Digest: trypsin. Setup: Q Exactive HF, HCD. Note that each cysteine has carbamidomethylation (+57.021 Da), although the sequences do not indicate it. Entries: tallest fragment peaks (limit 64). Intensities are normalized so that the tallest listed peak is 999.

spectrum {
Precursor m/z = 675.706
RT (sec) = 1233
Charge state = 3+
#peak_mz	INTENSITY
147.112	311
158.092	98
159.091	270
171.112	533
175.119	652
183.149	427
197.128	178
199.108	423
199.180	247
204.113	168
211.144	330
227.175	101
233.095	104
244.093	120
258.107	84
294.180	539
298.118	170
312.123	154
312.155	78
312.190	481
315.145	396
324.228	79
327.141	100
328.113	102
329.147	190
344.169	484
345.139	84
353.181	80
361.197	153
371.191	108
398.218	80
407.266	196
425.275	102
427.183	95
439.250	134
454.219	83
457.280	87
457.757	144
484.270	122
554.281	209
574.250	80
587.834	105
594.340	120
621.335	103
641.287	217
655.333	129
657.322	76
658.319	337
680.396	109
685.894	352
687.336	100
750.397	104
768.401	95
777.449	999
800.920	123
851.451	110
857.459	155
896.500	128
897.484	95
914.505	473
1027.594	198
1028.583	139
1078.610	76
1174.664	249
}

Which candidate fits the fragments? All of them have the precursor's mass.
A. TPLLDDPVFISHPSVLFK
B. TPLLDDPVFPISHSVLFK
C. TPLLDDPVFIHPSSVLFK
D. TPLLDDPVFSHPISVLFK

C, that is, TPLLDDPVFIHPSSVLFK. b and y ions with a match: 16 for A, 14 for B, 18 for C and 14 for D.

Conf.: 99%
Peak annotations: y7 at 777.449, y2 at 294.180, a2 at 171.112, b3 at 312.190, y8 at 914.505, int PL-CO at 183.149, b2 at 199.108, y12++ at 685.894, int PL at 211.144, y1 at 147.112, y10 at 1174.664, int LL-CO at 199.180, int PLLDD at 554.281, y9 at 1027.594, y3 at 407.266, int PV at 197.128, y15++ at 857.459, y8++ at 457.757, b6 at 655.333, y8-H2O at 896.500, y14++ at 800.920, int PVFIH at 594.340, b8 at 851.451, y6 at 680.396, int PSSV at 371.191, y10++ at 587.834, int DDP at 328.113, b4 at 425.275, int LL at 227.175, int DDPV at 427.183, y8-NH3 at 897.484, int PVFI at 457.280, int FIH at 398.218, int PLL at 324.228, int DPV at 312.155